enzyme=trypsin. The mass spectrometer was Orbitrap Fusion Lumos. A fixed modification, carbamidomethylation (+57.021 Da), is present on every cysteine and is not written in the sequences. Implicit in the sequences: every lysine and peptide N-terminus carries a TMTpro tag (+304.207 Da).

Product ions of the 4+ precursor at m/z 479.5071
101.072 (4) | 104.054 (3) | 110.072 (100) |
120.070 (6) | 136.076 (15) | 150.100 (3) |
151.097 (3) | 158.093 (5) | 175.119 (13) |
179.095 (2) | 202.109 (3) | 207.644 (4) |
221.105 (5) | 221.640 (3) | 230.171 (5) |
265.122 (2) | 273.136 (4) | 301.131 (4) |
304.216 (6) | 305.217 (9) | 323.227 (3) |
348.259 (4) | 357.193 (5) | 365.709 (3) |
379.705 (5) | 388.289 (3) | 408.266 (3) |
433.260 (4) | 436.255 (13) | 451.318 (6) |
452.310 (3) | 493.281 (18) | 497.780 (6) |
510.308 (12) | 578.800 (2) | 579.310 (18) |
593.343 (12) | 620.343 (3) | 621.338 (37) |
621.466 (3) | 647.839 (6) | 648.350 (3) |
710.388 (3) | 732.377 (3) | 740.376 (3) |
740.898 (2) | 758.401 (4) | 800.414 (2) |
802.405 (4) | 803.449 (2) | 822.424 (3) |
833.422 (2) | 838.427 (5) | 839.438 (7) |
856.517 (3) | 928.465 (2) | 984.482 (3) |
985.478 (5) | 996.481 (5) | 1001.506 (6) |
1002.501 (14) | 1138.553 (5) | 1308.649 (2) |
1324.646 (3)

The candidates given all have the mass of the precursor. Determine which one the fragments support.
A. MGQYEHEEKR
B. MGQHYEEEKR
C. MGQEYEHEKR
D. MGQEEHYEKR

MGQHYEEEKR, candidate B. Matched fragment ions of the b and y series: 8 for A, 12 for B, 7 for C and 7 for D.

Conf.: very high, 99%
Peak assignments: imm. Q (101.072), imm. M (104.054), imm. H (110.072), imm. Y (136.076), y1-NH3 (158.093), y1 (175.119), internal HY-CO (273.136), internal HY (301.131), y2^2 (304.216), intact tag (305.217), b4^2 (379.705), a1 (408.266), y4^2 (433.260), b1 (436.255), b2 (493.281), y5^2 (497.780), y6^2 (579.310), a3 (593.343), b3 (621.338), y7^2 (647.839), y9^2 (740.376), b4 (758.401)